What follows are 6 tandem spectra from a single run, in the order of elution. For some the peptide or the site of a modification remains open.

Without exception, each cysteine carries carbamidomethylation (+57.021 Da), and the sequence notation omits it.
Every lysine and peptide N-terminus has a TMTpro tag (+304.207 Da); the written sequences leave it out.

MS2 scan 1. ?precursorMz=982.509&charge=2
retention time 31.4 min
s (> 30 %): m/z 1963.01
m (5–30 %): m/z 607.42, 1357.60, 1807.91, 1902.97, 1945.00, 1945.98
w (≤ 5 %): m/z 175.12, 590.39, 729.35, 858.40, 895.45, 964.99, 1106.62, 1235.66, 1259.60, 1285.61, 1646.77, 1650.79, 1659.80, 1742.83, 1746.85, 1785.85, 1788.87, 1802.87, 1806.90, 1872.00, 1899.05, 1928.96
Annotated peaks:
y1: 175.12
y2-NH3: 590.39
y2: 607.42
b3: 729.35
b4: 858.40
b10(2+): 895.45
y7: 1106.62
y8: 1235.66
b9: 1357.60
Possible identities:
* CLEENNGVDKR and a sodium ion in place of a proton (+21.982 Da), position not fixed by the fragments (0.25)
* CIEENNGVDKR and a sodium ion in place of a proton (+21.982 Da), position not fixed by the fragments (0.10)
Leucine and isoleucine cannot be told apart here.

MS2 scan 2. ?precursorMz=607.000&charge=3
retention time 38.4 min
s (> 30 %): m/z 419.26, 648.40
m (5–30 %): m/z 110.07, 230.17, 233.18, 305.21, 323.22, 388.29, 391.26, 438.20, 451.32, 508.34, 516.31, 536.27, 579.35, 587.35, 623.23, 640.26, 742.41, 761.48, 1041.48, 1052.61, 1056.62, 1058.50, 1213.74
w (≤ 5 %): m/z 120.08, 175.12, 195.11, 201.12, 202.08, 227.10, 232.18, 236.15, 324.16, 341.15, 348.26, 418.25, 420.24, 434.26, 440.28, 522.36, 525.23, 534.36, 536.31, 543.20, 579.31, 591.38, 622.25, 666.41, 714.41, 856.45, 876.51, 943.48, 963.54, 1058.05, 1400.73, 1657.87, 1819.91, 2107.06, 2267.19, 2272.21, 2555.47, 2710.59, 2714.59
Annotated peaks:
int(PP): 195.11
int(NS): 202.08
int(PE): 227.10
intact tag: 305.21
int(PPE): 324.16
int(PEN): 341.15
a1: 391.26
b1: 419.26
int(PPEN): 438.20
y1: 451.32
y2: 508.34
b2: 516.31
int(PPENS): 525.23
int(PENSD): 543.20
y3: 591.38
int(PPENSD): 640.26
y4: 648.40
a4: 714.41
b4: 742.41
y5: 761.48
b5: 856.45
y6: 876.51
b6: 943.48
y7: 963.54
b7-NH3: 1041.48
b7: 1058.50
y11: 1400.73
Possible identities:
* NPPENSDIGT(-h2o)GK (0.90)
Intensity explained: 65%

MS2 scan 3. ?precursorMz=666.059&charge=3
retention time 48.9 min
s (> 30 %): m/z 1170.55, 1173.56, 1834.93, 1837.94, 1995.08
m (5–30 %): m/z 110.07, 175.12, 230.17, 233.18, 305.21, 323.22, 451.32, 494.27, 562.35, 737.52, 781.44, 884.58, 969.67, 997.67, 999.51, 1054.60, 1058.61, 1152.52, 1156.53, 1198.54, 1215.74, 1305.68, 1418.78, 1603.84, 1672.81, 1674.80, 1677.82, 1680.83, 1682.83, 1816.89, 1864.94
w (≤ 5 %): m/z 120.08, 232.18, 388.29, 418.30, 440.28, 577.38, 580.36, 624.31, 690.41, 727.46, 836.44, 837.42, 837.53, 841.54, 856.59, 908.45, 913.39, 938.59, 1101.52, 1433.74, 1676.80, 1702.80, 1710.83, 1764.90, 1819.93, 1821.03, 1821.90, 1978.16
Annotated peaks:
immonium F: 120.08
intact tag: 305.21
y1: 451.32
y2-H2O: 562.35
y2: 580.36
b1: 737.52
y4: 781.44
a2: 856.59
b2: 884.58
a3: 969.67
b3: 997.67
y5: 999.51
b4: 1215.74
Possible identities:
* KFIW(diox)NSEK (0.40)

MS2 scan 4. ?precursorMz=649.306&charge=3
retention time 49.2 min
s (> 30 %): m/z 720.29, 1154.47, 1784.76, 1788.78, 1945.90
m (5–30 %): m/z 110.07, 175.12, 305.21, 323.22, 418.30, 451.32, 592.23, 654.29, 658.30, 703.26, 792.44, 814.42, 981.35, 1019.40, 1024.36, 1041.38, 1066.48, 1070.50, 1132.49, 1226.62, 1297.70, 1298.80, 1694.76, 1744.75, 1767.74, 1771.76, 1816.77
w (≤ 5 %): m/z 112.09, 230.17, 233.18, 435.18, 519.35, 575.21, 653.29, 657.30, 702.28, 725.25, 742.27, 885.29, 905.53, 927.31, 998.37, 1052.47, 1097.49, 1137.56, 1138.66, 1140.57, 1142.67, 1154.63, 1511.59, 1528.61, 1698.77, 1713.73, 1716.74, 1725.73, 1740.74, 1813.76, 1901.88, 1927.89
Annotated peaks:
immonium R-NH3: 112.09
y1: 175.12
intact tag: 305.21
b1: 418.30
int(D(na)IPS): 435.18
b2: 519.35
y4-NH3: 575.21
y4: 592.23
y5-NH3: 703.26
y5: 720.29
b5: 814.42
y8: 1019.40
y9: 1132.49
b9: 1226.62
y13-NH3: 1511.59
y13: 1528.61
prec: 1945.90
Possible identities:
* LTGTDIPSDQPCCR plus a sodium ion in place of a proton (+21.982 Da), site not determined (0.90)

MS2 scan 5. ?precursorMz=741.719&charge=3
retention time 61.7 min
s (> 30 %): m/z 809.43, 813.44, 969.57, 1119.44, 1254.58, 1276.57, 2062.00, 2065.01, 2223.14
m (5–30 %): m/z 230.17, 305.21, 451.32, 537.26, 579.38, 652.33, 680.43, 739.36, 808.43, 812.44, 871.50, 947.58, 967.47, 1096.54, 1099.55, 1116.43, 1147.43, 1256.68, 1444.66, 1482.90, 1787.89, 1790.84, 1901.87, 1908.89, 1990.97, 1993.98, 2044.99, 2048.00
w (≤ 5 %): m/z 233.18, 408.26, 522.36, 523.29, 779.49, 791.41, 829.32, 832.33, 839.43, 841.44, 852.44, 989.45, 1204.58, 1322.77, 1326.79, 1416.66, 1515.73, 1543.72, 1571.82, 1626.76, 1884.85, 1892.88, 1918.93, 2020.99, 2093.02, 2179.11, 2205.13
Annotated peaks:
intact tag: 305.21
a1: 408.26
y1: 451.32
y2: 522.36
b2: 523.29
y3: 579.38
b3: 652.33
y4: 680.43
b4: 739.36
y5: 779.49
b5: 852.44
y7: 947.58
b6: 967.47
y10: 1256.68
b9: 1276.57
a11: 1416.66
b11: 1444.66
a12: 1515.73
b12: 1543.72
y13: 1571.82
b13-H2O: 1626.76
y15: 1787.89
prec: 2223.14
Possible identities:
* MSESLDTADPAVTGAK with a sodium ion in place of a proton (+21.982 Da) (unlocalised) (0.90)

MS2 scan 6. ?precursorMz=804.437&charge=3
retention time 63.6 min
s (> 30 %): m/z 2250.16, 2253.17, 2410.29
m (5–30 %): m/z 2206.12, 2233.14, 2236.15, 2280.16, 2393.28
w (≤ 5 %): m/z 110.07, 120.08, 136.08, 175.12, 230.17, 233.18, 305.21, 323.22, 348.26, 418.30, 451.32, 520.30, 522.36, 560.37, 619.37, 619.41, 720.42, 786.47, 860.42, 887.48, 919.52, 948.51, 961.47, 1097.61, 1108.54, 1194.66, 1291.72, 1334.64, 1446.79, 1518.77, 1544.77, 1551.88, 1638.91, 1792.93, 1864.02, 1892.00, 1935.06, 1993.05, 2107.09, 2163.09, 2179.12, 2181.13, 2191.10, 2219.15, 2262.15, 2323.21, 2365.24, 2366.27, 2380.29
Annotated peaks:
immonium F: 120.08
y1: 175.12
intact tag: 305.21
b2: 520.30
b3: 619.37
b4: 720.42
y9: 860.42
b6: 919.52
y10: 961.47
y11: 1108.54
b11: 1551.88
b12: 1638.91
y17: 1792.93
b14: 1864.02
y18: 1892.00
b15: 1935.06
y19: 1993.05
Possible identities:
* NTVTQALSR(me2)FTSPQAGASSR (0.30)

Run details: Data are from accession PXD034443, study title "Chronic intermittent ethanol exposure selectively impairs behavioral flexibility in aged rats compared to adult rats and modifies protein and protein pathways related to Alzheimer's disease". Material from Rattus norvegicus was analysed. Sample conditions: material: hippocampus; time: aged (70 weeks old at start); tmt mix: ethanol gavage and water gavage rats; fraction: 19. Enzymatic digestion was performed using trypsin. The measurements were made on Q Exactive HF.